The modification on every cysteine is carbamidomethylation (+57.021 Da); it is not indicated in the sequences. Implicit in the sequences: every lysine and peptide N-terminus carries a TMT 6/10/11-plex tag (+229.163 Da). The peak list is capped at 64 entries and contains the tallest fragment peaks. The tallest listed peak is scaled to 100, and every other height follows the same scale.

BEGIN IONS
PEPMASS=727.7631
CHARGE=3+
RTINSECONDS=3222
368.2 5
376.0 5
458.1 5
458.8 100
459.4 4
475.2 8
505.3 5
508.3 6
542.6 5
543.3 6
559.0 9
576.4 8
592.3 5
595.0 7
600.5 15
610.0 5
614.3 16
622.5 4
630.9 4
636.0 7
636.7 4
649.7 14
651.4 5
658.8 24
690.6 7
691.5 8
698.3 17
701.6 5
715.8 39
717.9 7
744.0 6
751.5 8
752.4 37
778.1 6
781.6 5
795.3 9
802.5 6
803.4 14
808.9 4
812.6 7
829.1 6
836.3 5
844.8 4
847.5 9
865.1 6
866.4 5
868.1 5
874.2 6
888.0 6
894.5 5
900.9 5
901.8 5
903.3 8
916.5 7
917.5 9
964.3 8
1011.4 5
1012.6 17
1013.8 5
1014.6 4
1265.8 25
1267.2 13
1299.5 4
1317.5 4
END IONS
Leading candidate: KITN[Deamidated]SLTVLCSEK
Chance of being right: 90%
Modifications: deamidation on N4
Mass error: -0.9 ppm
Share of listed intensity explained: 44%
Cleavages seen: 6 of 12
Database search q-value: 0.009
Ion assignments:
505.3 y(2)
592.3 y(3)
752.4 y(4)
1265.8 y(9)
916.5 b(4)
458.8 b(4)(2+)
559.0 b(6)(2+)
658.8 b(8)(2+)
715.8 b(9)(2+)
795.3 b(10)(2+)
847.5 y(5)-18
600.5 b(7)-18(2+)

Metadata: Species listed for the study: Homo sapiens and Mus musculus. Sample details: material: sorted blood reticulocytes; method: TMT multiplexed, SPS-MS3 with FAIMS; fraction: BPRP fraction 01. Proteolysis: trypsin. The fragments were produced by CID. The fragment scans are low resolution (about ±0.5 m/z).